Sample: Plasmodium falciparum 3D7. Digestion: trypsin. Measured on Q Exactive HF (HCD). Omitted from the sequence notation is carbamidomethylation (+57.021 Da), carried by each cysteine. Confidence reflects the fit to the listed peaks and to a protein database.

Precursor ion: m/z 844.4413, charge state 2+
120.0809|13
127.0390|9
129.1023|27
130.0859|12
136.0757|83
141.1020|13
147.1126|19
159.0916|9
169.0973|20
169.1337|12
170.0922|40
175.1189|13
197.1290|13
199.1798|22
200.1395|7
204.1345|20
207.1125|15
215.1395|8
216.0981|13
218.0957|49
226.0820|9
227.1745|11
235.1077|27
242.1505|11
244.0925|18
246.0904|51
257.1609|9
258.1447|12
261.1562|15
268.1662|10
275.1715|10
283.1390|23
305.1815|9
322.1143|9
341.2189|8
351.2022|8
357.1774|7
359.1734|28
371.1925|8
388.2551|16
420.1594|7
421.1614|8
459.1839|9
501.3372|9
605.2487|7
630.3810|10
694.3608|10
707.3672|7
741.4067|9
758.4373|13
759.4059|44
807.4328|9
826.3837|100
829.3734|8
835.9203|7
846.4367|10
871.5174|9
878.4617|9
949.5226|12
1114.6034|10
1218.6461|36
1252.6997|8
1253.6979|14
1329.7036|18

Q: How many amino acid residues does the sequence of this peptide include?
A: 14 residues long.

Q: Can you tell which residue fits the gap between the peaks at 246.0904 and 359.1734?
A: A residue mass of 113.0841, that of leucine or isoleucine (L/I), matches the observed gap of 113.0830.

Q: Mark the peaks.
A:
147.1126	y1 +K
275.1715	y2 +Q
388.2551	y3 +I
501.3372	y4 +I
630.3810	y5 +E
758.4373	y6 +Q
871.5174	y7 +I
1114.6034	y9 +NE
1329.7036	y11 +SQ
246.0904	b2 +NM
359.1734	b3 +I
129.1023	y1-H2O
130.0859	y1-NH3
257.1609	y2-H2O
258.1447	y2-NH3
741.4067	y6-NH3
218.0957	a2
835.9203	p-NH3++
357.1774	int(NEI)
371.1925	int(EIQ)
459.1839	int(SQNE)

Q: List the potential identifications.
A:
1. NMISQNEIQEIIQK: almost certain, 99%

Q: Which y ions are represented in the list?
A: y1, y2, y3, y4, y5, y6, y7, y9 and y11.

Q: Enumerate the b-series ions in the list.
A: b2 and b3.

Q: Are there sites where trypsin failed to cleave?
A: No.